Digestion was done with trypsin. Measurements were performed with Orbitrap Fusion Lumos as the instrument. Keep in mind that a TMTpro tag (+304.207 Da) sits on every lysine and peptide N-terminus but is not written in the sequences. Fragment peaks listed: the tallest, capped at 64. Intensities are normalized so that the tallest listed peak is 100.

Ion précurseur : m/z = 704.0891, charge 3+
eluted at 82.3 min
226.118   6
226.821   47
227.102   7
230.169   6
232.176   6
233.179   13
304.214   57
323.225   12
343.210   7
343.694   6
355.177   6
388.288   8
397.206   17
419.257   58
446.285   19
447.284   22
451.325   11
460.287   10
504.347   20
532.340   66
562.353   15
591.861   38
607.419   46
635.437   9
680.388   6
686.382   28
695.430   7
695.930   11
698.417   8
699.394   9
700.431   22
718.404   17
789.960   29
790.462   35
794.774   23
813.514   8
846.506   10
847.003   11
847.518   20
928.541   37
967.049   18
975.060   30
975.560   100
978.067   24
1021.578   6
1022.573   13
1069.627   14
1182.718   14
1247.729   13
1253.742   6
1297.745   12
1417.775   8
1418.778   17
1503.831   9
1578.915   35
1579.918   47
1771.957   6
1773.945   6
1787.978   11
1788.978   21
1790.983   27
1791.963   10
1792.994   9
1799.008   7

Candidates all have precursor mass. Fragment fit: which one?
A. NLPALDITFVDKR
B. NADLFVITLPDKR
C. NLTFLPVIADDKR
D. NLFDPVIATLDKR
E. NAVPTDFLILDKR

Candidate A, NLPALDITFVDKR.

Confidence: secure, 99%
What each peak is:
607.42	y2 +KR
304.21	y2^2
1069.63	y6
1182.72	y7 +I
591.86	y7^2
1297.75	y8 +D
1578.92	y11 +PAL
789.96	y11^2
846.51	y12^2 +L
419.26	b1 +N
532.34	b2 +L
700.43	b4 +PA
813.51	b5 +L
928.54	b6 +D
1503.83	b11
504.35	a2
698.42	prec-NH3^3
397.21	internal PALD
790.46	y11^2 M+1
847.00	y12^2 M+1
1579.92	y11 M+1